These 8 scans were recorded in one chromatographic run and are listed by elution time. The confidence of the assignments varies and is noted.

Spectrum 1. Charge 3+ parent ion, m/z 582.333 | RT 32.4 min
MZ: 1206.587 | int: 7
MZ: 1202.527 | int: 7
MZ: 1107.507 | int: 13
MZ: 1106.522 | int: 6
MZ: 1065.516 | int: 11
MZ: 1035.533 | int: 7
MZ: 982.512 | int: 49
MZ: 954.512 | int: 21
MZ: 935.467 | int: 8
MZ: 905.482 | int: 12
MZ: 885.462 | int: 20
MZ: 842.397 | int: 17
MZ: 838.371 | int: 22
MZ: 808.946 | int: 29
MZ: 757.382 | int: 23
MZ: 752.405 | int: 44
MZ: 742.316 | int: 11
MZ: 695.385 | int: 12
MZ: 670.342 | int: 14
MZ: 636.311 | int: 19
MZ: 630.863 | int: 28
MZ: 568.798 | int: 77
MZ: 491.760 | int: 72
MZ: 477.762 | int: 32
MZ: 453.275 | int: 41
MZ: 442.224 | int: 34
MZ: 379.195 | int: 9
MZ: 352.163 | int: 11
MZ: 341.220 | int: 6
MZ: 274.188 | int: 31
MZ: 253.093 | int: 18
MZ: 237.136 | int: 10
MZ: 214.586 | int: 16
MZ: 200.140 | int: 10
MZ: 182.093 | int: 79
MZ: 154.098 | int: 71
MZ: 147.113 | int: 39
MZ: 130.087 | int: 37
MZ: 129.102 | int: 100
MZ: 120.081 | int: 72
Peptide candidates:
1. KLNEGQGLPPPPRVSR: 90%
Fragment matches: 453.275 is y8 2+, 630.863 is y12 2+, 695.385 is y13 2+ +E, 752.405 is y14 2+ +N, 808.946 is y15 2+ +L

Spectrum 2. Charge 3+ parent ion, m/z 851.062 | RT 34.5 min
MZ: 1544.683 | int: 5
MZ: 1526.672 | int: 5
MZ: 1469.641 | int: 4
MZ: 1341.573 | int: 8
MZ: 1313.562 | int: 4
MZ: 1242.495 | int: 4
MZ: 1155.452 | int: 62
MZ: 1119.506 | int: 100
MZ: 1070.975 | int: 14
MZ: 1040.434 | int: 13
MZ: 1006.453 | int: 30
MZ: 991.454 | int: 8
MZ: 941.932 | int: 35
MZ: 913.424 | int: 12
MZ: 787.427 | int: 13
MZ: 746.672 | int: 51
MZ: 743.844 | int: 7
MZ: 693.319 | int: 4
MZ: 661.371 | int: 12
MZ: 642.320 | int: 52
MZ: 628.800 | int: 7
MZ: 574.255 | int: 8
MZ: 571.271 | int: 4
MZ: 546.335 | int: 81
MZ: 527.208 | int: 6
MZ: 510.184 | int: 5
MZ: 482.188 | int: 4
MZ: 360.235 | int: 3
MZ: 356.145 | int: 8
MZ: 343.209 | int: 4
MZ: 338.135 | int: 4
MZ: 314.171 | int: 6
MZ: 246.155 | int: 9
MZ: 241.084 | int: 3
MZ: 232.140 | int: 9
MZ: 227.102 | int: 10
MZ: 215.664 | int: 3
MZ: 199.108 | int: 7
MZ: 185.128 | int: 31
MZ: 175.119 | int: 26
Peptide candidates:
1. ALEPEEGNPQTEAQENGPEREAR: 99%
Fragment matches: 175.119 is y1 +R, 246.155 is y2 +A, 628.800 is y11 2+, 693.319 is y12 2+ +E, 743.844 is y13 2+ +T, 913.424 is y16 2+ +NPQ, 941.932 is y17 2+ +G, 1006.453 is y18 2+ +E, 1070.975 is y19 2+ +E, 1119.506 is y20 2+ +P, 746.672 is y20 3+, 185.128 is b2 +AL, 314.171 is b3 +E, 1469.641 is y13-NH3, 199.108 is internal EP-CO, 227.102 is internal EP, 338.135 is internal EPE-H2O, 356.145 is internal EPE, 527.208 is internal PEEGN

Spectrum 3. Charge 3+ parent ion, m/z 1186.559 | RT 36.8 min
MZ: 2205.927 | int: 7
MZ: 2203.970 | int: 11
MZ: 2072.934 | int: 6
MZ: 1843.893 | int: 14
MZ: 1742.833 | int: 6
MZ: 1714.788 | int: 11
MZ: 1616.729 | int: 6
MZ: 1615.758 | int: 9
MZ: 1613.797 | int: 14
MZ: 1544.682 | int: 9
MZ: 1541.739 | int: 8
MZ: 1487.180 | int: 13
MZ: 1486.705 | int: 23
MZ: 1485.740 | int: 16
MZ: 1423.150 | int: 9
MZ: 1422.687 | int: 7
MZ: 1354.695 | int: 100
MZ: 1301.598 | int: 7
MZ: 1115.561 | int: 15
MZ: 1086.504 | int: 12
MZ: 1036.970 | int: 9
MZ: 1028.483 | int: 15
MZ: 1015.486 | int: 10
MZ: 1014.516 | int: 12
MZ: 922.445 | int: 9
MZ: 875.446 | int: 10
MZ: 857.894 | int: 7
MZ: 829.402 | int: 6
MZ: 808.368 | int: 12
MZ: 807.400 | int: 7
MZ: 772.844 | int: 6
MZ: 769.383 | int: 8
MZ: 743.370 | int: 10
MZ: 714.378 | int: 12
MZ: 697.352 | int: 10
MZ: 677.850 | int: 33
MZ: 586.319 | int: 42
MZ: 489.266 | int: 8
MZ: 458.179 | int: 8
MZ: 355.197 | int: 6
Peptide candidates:
1. SEGTTPEKNAASQQDAVTEGAMPAATGKDQPPSTGK: 90%
Fragment matches: 489.266 is y5, 586.319 is y6 +P, 714.378 is y7 +Q, 829.402 is y8 +D, 1014.516 is y10 +GK, 1115.561 is y11 +T, 1354.695 is y14 +PAA, 677.850 is y14 2+, 1485.740 is y15 +M, 743.370 is y15 2+, 1613.797 is y17 +GA, 807.400 is y17 2+, 1742.833 is y18 +E, 1843.893 is y19 +T, 922.445 is y19 2+, 1541.739 is y31 2+, 1086.504 is b11, 1301.598 is b13 +SQ, 1544.682 is b15 +QD, 772.844 is b15 2+, 808.368 is b16 2+ +A, 1714.788 is b17 +V, 857.894 is b17 2+, 2072.934 is b21, 1036.970 is b21 2+, 2203.970 is b22 +M, 697.352 is y7-NH3, 355.197 is internal PEK

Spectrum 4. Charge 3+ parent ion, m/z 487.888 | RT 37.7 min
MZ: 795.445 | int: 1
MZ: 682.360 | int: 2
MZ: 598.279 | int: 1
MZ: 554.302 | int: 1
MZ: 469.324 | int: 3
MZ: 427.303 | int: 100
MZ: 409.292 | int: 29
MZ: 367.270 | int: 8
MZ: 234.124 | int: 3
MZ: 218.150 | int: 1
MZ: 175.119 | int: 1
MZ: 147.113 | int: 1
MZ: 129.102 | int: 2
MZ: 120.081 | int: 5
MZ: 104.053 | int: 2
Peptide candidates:
1. RYFMQEEMEAK: 90%
Fragment matches: 147.113 is y1 +K, 218.150 is y2 +A, 234.124 is b3 2+ +RYF, 598.279 is b4 +M, 129.102 is y1-H2O, 104.053 is imm. M, 120.081 is imm. F

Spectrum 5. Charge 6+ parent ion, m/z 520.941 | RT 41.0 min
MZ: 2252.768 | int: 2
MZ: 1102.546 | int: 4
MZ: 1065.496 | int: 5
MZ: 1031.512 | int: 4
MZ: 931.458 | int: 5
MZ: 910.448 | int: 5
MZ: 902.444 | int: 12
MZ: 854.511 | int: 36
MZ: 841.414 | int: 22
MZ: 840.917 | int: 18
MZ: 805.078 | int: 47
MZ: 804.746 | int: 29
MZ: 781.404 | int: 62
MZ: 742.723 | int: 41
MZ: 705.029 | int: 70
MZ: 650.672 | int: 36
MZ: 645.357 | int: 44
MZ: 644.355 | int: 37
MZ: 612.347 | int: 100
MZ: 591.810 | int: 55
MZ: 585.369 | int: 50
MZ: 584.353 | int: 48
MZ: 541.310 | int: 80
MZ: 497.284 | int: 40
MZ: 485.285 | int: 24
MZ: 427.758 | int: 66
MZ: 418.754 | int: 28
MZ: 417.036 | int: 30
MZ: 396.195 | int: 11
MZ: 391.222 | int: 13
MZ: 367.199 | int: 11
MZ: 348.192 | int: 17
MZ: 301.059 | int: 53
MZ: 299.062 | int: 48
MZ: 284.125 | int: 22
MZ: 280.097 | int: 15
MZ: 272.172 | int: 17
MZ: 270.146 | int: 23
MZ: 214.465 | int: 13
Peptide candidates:
1. ERIAAAPADLYLRPGSEQPGRPGSHGYVR: 90%
Fragment matches: 591.810 is y11 2+, 840.917 is y16 2+, 650.672 is y18 3+ +LR, 705.029 is y19 3+ +Y, 742.723 is y20 3+ +L, 804.746 is y22 3+ +AD, 541.310 is b5, 612.347 is b6 +A, 910.448 is y17-NH3 2+, 584.353 is a6, 284.125 is internal PAD, 805.078 is y22 3+ M+1, 841.414 is y16 2+ M+1

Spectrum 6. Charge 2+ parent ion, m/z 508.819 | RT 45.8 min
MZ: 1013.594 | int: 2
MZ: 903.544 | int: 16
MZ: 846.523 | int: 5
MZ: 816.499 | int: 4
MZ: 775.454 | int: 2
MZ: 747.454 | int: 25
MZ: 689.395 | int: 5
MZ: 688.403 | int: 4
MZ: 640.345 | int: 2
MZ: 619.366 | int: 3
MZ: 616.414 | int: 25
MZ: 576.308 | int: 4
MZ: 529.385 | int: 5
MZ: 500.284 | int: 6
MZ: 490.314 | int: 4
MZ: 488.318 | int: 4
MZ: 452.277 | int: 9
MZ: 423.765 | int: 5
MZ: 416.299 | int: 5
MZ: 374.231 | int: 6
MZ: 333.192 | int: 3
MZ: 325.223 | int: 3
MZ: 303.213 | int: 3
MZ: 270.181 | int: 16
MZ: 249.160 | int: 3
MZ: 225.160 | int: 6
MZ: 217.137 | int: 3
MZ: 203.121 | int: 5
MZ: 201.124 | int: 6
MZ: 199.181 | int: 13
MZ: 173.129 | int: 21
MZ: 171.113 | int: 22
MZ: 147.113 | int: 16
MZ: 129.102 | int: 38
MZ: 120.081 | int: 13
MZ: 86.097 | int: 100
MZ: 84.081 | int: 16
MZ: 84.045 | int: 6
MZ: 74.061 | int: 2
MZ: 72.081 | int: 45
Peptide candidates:
1. IGVMSLIRK: 99%
Fragment matches: 147.113 is y1 +K, 303.213 is y2 +R, 416.299 is y3 +I, 529.385 is y4 +L, 616.414 is y5 +S, 747.454 is y6 +M, 374.231 is y6 2+, 846.523 is y7 +V, 423.765 is y7 2+, 903.544 is y8 +G, 452.277 is y8 2+, 171.113 is b2 +IG, 270.181 is b3 +V, 129.102 is y1-H2O, 173.129 is internal SL-CO, 201.124 is internal SL, 72.081 is imm. V, 84.081 is imm. K-NH3, 86.097 is imm. L/I

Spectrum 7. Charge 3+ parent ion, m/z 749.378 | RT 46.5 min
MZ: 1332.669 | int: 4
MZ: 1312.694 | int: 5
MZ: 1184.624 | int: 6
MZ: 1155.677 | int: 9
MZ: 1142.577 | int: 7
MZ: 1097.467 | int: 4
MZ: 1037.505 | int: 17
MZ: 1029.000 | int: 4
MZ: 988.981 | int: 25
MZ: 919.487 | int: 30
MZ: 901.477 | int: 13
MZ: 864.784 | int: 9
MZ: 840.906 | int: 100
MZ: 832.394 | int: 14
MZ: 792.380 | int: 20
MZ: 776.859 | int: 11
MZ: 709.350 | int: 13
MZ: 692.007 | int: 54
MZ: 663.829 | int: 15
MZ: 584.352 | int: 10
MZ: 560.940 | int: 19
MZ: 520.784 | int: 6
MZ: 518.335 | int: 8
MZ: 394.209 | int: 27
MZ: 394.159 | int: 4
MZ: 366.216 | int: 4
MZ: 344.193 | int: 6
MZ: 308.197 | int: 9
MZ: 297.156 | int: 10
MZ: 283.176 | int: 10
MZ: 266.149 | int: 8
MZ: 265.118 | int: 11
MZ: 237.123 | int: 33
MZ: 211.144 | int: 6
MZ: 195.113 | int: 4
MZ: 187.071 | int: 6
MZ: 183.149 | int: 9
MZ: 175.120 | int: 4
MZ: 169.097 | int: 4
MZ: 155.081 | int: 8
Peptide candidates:
1. TYEAIAKHNEVQTTWLEGR: 60%
Fragment matches: 175.120 is y1 +R, 1332.669 is y11, 265.118 is b2 +TY, 394.159 is b3 +E, 237.123 is a2
Probably mixed in: GEGTGPPLPLPPAQPGAEGGGDRGAGDRPSPK [z=4] - 187.071 is b2, 584.352 is y5, 709.350 is b8, 919.487 is b10, 1184.624 is b13, 1312.694 is b14

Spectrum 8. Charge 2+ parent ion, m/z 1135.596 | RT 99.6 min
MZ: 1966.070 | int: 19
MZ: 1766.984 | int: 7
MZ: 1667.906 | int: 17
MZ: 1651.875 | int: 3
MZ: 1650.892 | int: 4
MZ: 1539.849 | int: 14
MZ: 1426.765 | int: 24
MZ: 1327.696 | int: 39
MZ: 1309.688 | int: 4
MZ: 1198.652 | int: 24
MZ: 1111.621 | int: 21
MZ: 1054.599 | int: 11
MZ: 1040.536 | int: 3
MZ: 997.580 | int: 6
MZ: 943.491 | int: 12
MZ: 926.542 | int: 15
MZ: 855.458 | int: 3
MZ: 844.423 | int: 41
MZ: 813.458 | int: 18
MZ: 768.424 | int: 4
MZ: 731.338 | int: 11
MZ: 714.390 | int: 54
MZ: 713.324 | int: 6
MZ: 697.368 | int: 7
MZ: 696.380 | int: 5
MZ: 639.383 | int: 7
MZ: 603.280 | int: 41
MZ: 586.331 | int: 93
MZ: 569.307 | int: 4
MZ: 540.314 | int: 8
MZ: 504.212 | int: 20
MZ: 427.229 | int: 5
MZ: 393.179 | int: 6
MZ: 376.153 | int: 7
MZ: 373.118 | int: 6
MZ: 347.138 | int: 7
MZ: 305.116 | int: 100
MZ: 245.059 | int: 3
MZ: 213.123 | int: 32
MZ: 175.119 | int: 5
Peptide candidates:
1. SPWIETEIGYPAIINKEGPR: 75%
2. NLWVSQKRQQASFPGDRPR: 5%
Fragment matches (first sequence): 175.119 is y1 +R, 586.331 is y5, 813.458 is y7 +IN, 926.542 is y8 +I, 997.580 is y9 +A, 569.307 is y5-NH3

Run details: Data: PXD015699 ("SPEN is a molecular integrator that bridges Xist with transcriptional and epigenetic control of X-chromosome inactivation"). Sample origin: Mus musculus. Sample details: material: nuclear extract; extract: GFP-trap immunoprecipitate. The peptides come from proteins digested with trypsin. Tandem mass spectra were obtained on Q Exactive HF-X by means of HCD fragmentation.